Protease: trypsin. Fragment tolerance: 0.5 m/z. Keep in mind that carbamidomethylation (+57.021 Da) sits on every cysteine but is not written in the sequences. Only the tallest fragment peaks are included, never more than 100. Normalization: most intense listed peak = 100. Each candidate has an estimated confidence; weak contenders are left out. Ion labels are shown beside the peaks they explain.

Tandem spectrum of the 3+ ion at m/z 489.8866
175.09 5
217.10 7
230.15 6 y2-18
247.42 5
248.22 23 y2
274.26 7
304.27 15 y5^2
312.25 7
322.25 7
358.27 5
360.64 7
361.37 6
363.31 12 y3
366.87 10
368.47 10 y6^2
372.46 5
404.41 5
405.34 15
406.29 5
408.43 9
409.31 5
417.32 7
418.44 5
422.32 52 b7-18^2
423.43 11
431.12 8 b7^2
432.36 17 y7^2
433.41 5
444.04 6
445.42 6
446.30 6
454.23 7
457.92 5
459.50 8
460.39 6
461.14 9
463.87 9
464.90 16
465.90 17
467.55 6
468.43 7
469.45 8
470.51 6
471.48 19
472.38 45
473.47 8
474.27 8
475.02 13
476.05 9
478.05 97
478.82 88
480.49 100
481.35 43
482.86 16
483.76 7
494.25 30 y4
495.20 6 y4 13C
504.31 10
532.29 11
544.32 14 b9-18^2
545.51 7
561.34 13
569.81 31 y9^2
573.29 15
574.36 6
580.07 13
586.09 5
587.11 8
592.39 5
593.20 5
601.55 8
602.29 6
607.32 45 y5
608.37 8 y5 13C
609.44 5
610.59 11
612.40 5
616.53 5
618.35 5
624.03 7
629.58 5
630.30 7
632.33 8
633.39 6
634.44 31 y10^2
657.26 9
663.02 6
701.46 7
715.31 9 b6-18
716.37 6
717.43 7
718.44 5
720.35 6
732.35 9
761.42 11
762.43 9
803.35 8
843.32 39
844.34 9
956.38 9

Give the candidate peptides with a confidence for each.
EAECDKQLMDTK
Certainty: very high, 99%

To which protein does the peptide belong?
Flotillin-2 (CGI_10024320, K1QGA2), residues 222 to 233; the same sequence is also encoded elsewhere (other genes: 2).

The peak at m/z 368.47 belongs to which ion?
m/z 368.47: y6^2, the last 6 residues (QLMDTK), charge 2+.